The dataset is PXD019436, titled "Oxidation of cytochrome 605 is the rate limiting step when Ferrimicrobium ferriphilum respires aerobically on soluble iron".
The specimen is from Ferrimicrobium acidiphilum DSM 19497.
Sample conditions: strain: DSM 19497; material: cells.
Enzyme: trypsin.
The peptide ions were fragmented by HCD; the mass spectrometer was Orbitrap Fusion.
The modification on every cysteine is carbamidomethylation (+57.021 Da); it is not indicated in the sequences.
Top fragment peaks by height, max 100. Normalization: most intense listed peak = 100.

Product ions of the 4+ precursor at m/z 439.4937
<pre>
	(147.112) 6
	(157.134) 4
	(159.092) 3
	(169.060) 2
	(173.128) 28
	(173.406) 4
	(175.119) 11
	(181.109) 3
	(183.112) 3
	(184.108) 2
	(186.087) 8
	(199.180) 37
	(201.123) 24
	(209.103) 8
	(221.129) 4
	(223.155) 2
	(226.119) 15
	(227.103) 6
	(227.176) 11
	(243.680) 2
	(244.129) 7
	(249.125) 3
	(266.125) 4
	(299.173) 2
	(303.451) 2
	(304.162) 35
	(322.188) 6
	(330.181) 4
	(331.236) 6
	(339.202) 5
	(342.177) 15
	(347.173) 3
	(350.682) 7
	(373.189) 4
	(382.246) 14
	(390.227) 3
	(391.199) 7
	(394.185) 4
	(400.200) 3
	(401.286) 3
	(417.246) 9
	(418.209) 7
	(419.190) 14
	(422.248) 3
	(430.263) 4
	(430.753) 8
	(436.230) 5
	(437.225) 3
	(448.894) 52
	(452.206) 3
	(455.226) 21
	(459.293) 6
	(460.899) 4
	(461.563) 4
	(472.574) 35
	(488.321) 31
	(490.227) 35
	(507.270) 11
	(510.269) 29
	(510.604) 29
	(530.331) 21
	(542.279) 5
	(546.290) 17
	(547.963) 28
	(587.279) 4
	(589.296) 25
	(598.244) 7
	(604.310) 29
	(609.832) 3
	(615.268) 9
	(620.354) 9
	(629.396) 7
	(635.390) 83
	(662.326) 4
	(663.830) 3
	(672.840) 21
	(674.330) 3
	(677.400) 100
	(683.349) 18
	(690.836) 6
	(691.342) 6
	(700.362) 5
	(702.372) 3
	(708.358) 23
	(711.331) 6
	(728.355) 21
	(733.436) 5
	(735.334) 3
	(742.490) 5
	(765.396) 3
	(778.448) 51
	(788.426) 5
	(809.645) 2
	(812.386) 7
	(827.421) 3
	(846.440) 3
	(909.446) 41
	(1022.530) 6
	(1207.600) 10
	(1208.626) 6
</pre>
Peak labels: y(1) 175.119; a(2) 199.180; b(2) 227.176; internal AHG 266.125; internal GQL 299.173; y(2) 304.162; internal IAH 322.188; internal QLP 339.202; y(5)(2+) 342.177; internal AHGQ 394.185; y(3) 417.246; internal HGQL 436.230; y(11)(3+) 448.894; y(7)(2+) 455.226; y(12)(3+) 472.574; y(13)(3+) 510.269; y(13)(3+) M+1 510.604; y(4) 546.290; y(14)(3+) 547.963; y(10)(2+) 604.310; y(11)-H2O(2+) 663.830; y(11)(2+) 672.840; y(5) 683.349; y(12)(2+) 708.358; b(7) 733.436; internal PEHELE 735.334; y(6) 812.386; y(7) 909.446; y(8) 1022.530; y(10) 1207.600
Peptide matches:
#1 ILIAHGQLPEHELER | 0.99
Matched intensity: 42%
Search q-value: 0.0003
Source protein: Transcription-repair-coupling factor (mfd, A0A0D8FXS6)
Location: 821-835